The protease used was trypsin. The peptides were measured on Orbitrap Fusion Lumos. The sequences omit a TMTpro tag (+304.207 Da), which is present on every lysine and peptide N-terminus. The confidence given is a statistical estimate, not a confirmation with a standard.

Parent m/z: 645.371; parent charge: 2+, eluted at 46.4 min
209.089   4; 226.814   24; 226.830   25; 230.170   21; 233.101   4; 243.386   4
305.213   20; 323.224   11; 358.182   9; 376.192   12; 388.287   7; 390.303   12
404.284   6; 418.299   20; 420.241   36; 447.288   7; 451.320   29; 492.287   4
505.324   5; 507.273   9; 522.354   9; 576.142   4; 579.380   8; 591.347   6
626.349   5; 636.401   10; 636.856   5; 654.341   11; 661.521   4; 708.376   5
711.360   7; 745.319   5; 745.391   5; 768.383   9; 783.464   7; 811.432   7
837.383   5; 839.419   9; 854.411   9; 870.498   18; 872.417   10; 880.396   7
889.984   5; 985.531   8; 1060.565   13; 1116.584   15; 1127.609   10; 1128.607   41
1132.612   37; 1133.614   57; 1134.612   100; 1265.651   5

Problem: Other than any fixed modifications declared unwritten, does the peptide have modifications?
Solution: Yes, the peptide is modified: deamidation on N1.

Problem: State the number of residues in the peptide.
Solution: The peptide has 7 residues.

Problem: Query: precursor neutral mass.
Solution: 1288.727 Da. Working: subtract the proton mass 1.00728 from the m/z, then multiply by 2.

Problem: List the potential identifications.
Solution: N(+0.98)SFGGAK
ID confidence: 99%

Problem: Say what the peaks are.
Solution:
305.213: intact tag
420.241: b1
451.320: y1
505.324: y2-NH3
507.273: b2
522.354: y2
579.380: y3
626.349: a3
636.401: y4
636.856: precursor-NH3++
654.341: b3
711.360: b4
768.383: b5
783.464: y5
839.419: b6
870.498: y6

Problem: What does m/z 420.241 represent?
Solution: You are looking at b1 at m/z 420.241, which corresponds to the first residue (N), charge 1+.

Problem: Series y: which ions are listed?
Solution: y1, y2, y3, y4, y5 and y6.

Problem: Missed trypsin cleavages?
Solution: No site was missed.